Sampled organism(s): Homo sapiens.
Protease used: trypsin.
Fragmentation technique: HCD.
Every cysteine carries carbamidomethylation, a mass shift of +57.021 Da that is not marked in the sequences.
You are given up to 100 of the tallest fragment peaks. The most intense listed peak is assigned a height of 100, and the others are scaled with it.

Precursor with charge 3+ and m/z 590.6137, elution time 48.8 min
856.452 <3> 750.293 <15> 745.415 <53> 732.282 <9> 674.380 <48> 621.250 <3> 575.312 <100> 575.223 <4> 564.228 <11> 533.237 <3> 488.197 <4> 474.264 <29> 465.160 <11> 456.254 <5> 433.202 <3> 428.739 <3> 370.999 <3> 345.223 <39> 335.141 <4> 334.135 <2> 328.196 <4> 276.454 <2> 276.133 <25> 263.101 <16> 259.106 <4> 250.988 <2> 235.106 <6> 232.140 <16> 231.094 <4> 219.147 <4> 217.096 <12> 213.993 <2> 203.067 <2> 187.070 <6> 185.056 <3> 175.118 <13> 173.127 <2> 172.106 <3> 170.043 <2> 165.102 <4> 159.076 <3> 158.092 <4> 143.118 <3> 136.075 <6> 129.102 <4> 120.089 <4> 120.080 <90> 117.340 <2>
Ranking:
#1 FDSDVGEFQAVTELGR - confident, 99%
Calculated mass: 1768.8268 Da
Precursor mass error: -4.2 ppm
Matched intensity: 86%
Protein's organism: Homo sapiens
Residues the ladder does not order: F1-D2, S3-D4, F8-Q9
Identified fragments:
* 120.080 = imm F
* 158.092 = y1-NH3
* 159.076 = internal-GE-CO
* 175.118 = y1
* 185.056 = internal-DS-H2O
* 187.070 = internal-GE
* 203.067 = internal-DS
* 231.094 = internal-TE
* 232.140 = y2
* 235.106 = a2
* 263.101 = b2
* 276.133 = internal-FQ
* 328.196 = y3-NH3
* 345.223 = y3
* 456.254 = y4-H2O
* 465.160 = b4
* 474.264 = y4
* 564.228 = b5
* 575.312 = y5
* 621.250 = b6
* 674.380 = y6
* 732.282 = b7-H2O
* 745.415 = y7
* 750.293 = b7
* 856.452 = y8-NH3